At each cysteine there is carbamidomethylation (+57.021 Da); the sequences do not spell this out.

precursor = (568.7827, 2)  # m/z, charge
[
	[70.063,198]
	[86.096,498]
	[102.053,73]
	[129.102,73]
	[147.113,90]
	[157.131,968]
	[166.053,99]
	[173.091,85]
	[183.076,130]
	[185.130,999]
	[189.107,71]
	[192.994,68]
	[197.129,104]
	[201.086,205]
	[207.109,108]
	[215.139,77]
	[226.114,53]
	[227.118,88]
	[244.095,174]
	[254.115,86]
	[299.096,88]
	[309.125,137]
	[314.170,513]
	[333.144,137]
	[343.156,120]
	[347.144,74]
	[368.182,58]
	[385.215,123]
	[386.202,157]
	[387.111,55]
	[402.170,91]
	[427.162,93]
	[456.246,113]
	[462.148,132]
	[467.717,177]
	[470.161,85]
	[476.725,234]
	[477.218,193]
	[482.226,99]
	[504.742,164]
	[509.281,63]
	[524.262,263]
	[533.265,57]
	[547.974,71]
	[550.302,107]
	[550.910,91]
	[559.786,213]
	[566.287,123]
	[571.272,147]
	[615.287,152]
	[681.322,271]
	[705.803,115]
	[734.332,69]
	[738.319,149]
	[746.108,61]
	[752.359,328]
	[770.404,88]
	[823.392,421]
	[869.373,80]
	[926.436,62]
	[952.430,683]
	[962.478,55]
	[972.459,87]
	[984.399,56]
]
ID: AIEAADGGASFK, 0.99
Mods: none | Precursor mass error: -0.1 ppm | Backbone bonds with an ion: 8 of 11 | Protein match: coproporphyrinogen oxidase (L484_012704, W9S1H4)
Peaks accounted for: 185.130 -> b2 | 157.131 -> a2 | 952.430 -> y10 | 314.170 -> b3 | 86.096 -> imm. L/I | 823.392 -> y9 | 752.359 -> y8 | 681.322 -> y7 | 524.262 -> y11-H2O^2+ | 476.725 -> y10^2+ | 559.786 -> p-H2O^2+ | 201.086 -> internal EA | 467.717 -> y10-H2O^2+ | 244.095 -> internal ADG | 571.272 -> b6 | 183.076 -> internal EA-H2O | 566.287 -> y6 | 385.215 -> b4 | 456.246 -> b5 | 147.113 -> y1 | 972.459 -> b11-H2O | 173.091 -> internal EA-CO | 129.102 -> y1-H2O | 734.332 -> y8-H2O | 509.281 -> y5 | 533.265 -> y11^2+

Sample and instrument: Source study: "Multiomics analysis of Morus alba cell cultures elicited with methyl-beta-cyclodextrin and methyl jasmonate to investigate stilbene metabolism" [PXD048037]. The biological material was derived from Morus alba. Sample details: material: suspension culture cells; extract: total protein, phenol extraction, tryptic digest. The peptides come from proteins digested with trypsin. The peptide ions were fragmented by CID; the mass spectrometer was 6550 iFunnel Q-TOF LC/MS.